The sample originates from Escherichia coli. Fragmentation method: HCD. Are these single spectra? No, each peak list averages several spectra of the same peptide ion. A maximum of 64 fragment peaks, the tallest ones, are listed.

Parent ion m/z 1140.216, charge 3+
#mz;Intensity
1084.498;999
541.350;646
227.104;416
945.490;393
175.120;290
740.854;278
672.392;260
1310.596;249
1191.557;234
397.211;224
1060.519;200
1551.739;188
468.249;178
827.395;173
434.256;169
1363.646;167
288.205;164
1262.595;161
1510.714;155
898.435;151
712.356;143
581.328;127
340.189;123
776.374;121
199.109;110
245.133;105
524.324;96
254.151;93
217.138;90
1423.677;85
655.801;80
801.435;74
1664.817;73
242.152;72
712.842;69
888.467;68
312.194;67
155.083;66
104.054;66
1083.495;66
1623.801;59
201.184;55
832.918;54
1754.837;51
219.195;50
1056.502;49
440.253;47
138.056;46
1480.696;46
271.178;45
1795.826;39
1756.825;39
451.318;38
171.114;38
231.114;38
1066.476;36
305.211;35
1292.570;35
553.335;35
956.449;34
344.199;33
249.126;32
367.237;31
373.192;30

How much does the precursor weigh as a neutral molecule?
Subtract 1.00728 from the m/z and multiply the result by 3: 3417.626 Da.

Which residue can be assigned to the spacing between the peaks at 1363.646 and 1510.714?
Spacing 147.068 -> phenylalanine (F), residue mass 147.068.

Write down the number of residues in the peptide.
29 residues.

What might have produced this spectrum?
(itraq8)-EFMDAGEPEIGAIMLFTAMDGSEMPGVIR - very high, 99%

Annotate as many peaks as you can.
m/z 175.120: y1
m/z 288.205: y2
m/z 541.350: y5
m/z 271.178: y5^2
m/z 672.392: y6
m/z 801.435: y7
m/z 888.467: y8
m/z 945.490: y9
m/z 1060.519: y10
m/z 1191.557: y11
m/z 1262.595: y12
m/z 1363.646: y13
m/z 1510.714: y14
m/z 1623.801: y15
m/z 1754.837: y16
m/z 434.256: b1
m/z 581.328: b2
m/z 827.395: b4
m/z 898.435: b5
m/z 1084.498: b7
m/z 1310.596: b9
m/z 1423.677: b10
m/z 1480.696: b11
m/z 1551.739: b12
m/z 1664.817: b13
m/z 524.324: y5-NH3
m/z 553.335: a2
m/z 1056.502: a7
m/z 155.083: int(PG)
m/z 171.114: int(IG)
m/z 199.109: int(EP-CO)
m/z 217.138: int(IM-CO)
m/z 227.104: int(EP)
m/z 231.114: int(FT-H2O)
m/z 242.152: int(IGA)
m/z 245.133: int(IM)
m/z 249.126: int(FT)
m/z 254.151: int(PGV)
m/z 340.189: int(PEI)
m/z 367.237: int(PGVI)
m/z 373.192: int(GAIM)
m/z 397.211: int(PEIG)
m/z 468.249: int(PEIGA)
m/z 104.054: immonium M
m/z 305.211: cleaved tag